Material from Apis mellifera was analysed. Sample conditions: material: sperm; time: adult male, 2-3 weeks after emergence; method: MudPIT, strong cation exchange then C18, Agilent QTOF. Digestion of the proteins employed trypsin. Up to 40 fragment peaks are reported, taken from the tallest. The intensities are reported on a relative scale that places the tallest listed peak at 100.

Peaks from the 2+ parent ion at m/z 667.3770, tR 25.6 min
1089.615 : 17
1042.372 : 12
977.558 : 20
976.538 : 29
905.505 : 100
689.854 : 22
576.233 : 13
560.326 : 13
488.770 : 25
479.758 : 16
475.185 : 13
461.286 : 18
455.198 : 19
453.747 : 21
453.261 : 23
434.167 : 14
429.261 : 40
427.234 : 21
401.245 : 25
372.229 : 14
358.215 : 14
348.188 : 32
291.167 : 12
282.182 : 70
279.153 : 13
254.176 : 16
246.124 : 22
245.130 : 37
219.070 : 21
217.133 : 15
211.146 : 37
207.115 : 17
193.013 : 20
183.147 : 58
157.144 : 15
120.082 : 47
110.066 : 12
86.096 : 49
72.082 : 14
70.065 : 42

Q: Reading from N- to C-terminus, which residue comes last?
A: K, lysine.

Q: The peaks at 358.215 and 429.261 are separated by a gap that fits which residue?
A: Observed difference: 71.046. Matching residue: alanine (A). Residue mass: 71.037.

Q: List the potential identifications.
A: FPLAPFTVIGGSK (confidence 99%)

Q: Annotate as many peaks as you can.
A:
291.167 → y3
348.188 → y4
461.286 → y5
560.326 → y6
905.505 → y9
453.261 → y9++
976.538 → y10
488.770 → y10++
1089.615 → y11
245.130 → b2
358.215 → b3
429.261 → b4
479.758 → y10-H2O++
217.133 → a2
183.147 → internal PL-CO
211.146 → internal PL
282.182 → internal PLA
70.065 → imm. P
72.082 → imm. V
86.096 → imm. L/I
120.082 → imm. F

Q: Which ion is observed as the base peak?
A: m/z 905.505 is due to y9, that is, the last 9 residues (PFTVIGGSK), charge 1+.